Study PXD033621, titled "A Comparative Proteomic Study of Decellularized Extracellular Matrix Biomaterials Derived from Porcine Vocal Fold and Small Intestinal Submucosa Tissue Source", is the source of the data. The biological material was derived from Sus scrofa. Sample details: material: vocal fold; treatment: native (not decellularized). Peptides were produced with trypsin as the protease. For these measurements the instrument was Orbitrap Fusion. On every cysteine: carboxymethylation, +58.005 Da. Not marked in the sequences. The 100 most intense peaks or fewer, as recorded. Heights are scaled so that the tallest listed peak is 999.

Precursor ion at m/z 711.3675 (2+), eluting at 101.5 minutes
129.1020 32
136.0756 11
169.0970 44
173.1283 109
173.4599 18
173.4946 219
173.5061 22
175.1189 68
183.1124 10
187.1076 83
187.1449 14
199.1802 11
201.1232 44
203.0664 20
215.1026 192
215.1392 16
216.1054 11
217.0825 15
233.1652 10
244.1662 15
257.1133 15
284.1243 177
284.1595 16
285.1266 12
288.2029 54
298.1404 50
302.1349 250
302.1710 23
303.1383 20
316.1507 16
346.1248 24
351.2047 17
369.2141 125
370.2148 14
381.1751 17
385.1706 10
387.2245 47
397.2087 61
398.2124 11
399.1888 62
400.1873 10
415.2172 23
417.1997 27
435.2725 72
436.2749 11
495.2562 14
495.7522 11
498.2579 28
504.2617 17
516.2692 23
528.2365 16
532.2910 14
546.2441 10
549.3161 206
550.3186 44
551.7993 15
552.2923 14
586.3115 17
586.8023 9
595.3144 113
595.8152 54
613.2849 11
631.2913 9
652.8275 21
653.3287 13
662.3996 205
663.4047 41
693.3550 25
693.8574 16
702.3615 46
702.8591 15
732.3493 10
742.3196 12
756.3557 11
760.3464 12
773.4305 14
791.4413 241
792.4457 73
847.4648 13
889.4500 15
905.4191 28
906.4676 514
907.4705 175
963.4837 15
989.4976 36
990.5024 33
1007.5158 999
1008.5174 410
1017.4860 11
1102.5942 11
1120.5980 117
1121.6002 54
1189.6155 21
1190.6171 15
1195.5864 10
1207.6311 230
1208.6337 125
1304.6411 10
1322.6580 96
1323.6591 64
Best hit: VDSLTDEINFLR, 99%
Mods: none | Precursor error: +0.4 ppm | Share of listed intensity explained: 87%
Assignments: int(SL-CO) 173.1283, y1 175.1189, int(SL-H2O) 183.1124, a2 187.1076, int(LT-CO) 187.1449, int(SL) 201.1232, int(DS) 203.0664, b2 215.1026, int(LT) 215.1392, b2 isotope 216.1054, int(TD) 217.0825, b3-H2O 284.1243, int(SLT-H2O) 284.1595, b3-H2O isotope 285.1266, y2 288.2029, int(DSL-H2O) 298.1404, b3 302.1349, int(SLT) 302.1710, b3 isotope 303.1383, int(DSL) 316.1507, int(TDE) 346.1248, a4 387.2245, b4-H2O 397.2087, b4-H2O isotope 398.2124, b4 415.2172, int(DSLT) 417.1997, y3 435.2725, y3 isotope 436.2749, y8-H2O++ 495.2562, b5-H2O 498.2579, y8++ 504.2617, b5 516.2692, y4-NH3 532.2910, y4 549.3161, y4 isotope 550.3186, y9-H2O++ 551.7993, y9-NH3++ 552.2923, y10-H2O++ 595.3144, y10-H2O++ isotope 595.8152, b6-H2O 613.2849, b6 631.2913, y11-H2O++ 652.8275, y11-H2O++ isotope 653.3287, y5 662.3996, y5 isotope 663.4047, precursor-H2O++ 702.3615, precursor-H2O++ isotope 702.8591, b7-H2O 742.3196, y6-H2O 773.4305, y6 791.4413, y6 isotope 792.4457, y7-NH3 889.4500, y7 906.4676, y7 isotope 907.4705, y8-H2O 989.4976, y8-H2O isotope 990.5024, y8 1007.5158, y8 isotope 1008.5174, y9-H2O 1102.5942, y9 1120.5980, y9 isotope 1121.6002, y10-H2O 1189.6155, y10-H2O isotope 1190.6171, y10 1207.6311, y10 isotope 1208.6337, y11-H2O 1304.6411, y11 1322.6580, y11 isotope 1323.6591